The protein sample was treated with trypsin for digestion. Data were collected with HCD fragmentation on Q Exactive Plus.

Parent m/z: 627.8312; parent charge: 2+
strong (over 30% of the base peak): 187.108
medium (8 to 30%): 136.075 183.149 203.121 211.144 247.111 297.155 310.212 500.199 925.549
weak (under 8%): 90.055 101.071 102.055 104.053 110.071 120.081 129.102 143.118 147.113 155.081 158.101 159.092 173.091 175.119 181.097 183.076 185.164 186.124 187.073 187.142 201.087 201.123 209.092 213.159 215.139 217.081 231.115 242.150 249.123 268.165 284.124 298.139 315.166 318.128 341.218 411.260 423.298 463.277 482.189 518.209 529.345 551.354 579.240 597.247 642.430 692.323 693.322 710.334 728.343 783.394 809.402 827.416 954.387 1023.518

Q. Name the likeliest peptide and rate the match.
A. EATDTPIVIQPA 0.99

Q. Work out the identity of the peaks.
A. 90.055 y1 | 101.071 imm. Q | 102.055 a1 | 173.091 a2 | 183.076 b2-18 | 183.149 int PI-28 | 185.164 int IV-28 | 187.108 y2 | 201.087 b2 | 211.144 int PI | 213.159 int IV | 217.081 int TD | 242.150 int IQ | 284.124 b3-18 | 297.155 y3-18 | 298.139 y3-17 | 310.212 int PIV | 315.166 y3 | 318.128 int TDT | 341.218 int VIQ | 411.260 int TPIV | 423.298 int PIVI | 500.199 b5-18 | 518.209 b5 | 551.354 int PIVIQ | 597.247 b6-18 | 710.334 b7-18 | 728.343 b7 | 809.402 b8-18 | 827.416 b8

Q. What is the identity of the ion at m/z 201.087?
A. The m/z 201.087 peak is b2, meaning the first 2 residues (EA), charge 1+.

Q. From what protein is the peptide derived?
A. DnaJ homolog subfamily C member 5 (Dnajc5, P60904), residues 165 to 176.

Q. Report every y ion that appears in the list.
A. y1, y2 and y3.